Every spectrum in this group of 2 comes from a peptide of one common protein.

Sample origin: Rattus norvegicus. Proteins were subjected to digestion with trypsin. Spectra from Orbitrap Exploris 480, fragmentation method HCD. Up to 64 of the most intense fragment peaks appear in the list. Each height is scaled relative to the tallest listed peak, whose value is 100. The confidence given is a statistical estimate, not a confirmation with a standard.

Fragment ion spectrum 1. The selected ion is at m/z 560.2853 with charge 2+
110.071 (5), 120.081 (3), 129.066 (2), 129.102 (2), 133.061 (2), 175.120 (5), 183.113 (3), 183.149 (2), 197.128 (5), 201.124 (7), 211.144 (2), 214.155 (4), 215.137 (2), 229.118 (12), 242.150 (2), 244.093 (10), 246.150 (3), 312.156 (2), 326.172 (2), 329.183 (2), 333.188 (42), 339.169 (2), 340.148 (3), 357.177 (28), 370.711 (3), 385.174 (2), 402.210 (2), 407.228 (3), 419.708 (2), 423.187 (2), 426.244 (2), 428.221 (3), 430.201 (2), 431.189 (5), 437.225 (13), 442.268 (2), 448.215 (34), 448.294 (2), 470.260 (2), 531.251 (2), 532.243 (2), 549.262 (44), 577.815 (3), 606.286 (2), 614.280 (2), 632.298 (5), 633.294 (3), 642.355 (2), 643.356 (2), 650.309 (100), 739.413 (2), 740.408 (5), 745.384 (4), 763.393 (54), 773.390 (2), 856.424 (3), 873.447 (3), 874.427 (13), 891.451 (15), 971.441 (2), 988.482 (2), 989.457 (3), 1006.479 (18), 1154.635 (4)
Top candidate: LDQLTTN[Deamidated]SAR
Confidence in the match: 95%
Fragment matches: 175.12 y1+, 197.13 internal-LT-H2O, 201.12 a2+, 214.16 internal-QL-CO, 215.14 internal-LT, 229.12 b2+, 242.15 internal-QL, 244.09 internal-DQ, 329.18 a3+, 333.19 y3+, 339.17 b3-H2O+, 340.15 b3-NH3+, 357.18 b3+, 430.20 y4-H2O+, 431.19 y4-NH3+, 437.23 y8-H2O++, 442.27 a4+, 448.22 y4+, 470.26 b4+, 531.25 y5-H2O+, 549.26 y5+, 632.30 y6-H2O+, 650.31 y6+, 745.38 y7-H2O+, 763.39 y7+, 873.45 y8-H2O+, 891.45 y8+, 989.46 y9-NH3+, 1006.48 y9+

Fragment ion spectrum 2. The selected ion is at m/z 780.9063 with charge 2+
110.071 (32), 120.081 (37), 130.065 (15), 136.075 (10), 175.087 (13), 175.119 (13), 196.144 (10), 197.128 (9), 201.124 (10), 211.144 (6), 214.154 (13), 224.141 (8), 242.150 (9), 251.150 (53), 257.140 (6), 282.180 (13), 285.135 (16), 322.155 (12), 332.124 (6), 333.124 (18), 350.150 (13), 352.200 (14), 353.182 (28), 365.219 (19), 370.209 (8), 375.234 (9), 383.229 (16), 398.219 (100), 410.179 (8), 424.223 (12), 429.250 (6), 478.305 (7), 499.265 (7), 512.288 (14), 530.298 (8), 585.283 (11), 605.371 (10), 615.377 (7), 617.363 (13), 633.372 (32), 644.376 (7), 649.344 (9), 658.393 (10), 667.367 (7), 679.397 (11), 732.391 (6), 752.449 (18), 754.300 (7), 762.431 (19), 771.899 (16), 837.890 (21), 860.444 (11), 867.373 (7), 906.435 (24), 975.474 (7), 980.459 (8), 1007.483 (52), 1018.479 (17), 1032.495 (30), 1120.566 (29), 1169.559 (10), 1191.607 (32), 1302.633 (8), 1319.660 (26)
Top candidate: QLQALTC[Propionamide]DLESLR
Confidence in the match: 90%
Fragment matches: 175.12 y1+, 214.15 a2+, 224.14 b2-H2O+, 242.15 b2+, 352.20 b3-H2O+, 353.18 b3-NH3+, 370.21 b3+, 375.23 y3+, 424.22 b4-NH3+, 617.36 y5+, 732.39 y6+, 771.90 prec-H2O++, 906.44 y7+, 1007.48 y8+, 1120.57 y9+, 1169.56 b10-NH3+, 1191.61 y10+, 1302.63 y11-NH3+, 1319.66 y11+

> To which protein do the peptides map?
Glial fibrillary acidic protein (Gfap, P47819).

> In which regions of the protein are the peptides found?
LDQLTTNSAR (125-134), QLQALTCDLESLR (286-298).

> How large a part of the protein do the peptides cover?
They cover 5% of the protein, 23 of its 430 residues.